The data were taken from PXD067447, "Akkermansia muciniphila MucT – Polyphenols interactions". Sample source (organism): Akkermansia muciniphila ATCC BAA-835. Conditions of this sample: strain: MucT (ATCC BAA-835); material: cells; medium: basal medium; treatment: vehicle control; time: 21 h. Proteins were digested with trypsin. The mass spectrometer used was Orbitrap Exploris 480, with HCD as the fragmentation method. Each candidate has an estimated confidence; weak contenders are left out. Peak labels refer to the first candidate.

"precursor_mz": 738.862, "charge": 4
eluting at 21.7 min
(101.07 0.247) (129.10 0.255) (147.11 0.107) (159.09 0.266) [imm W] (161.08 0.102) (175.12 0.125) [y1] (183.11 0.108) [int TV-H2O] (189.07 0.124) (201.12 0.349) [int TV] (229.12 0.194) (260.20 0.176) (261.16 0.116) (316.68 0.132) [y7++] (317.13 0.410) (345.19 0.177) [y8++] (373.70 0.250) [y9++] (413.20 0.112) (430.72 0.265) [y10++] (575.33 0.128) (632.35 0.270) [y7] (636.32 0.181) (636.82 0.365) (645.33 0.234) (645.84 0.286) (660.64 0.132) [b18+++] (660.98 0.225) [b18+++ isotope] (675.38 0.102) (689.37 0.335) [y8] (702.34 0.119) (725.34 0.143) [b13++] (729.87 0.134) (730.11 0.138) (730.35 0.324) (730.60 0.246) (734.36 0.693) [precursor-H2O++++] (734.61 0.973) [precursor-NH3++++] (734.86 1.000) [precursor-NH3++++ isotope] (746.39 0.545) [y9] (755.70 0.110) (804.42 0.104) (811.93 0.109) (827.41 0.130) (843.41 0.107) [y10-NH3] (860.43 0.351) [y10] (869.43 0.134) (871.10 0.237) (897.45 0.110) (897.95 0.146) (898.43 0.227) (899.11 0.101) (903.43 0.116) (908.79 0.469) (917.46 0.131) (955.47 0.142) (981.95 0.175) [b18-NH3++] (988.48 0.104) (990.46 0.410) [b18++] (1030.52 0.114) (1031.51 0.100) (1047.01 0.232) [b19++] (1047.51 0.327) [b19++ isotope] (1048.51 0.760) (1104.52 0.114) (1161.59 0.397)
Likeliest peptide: WGGSEKGHVNYPHWSTVGLNGGGGGTGKR [90%]
Modified residues: none | Calculated monoisotopic mass: 2951.4175 Da | Protein: alpha-L-fucosidase (Amuc_0392, B2UNB9) | Residues whose order the peaks leave open: W1-H13, W14-G18, G23-K28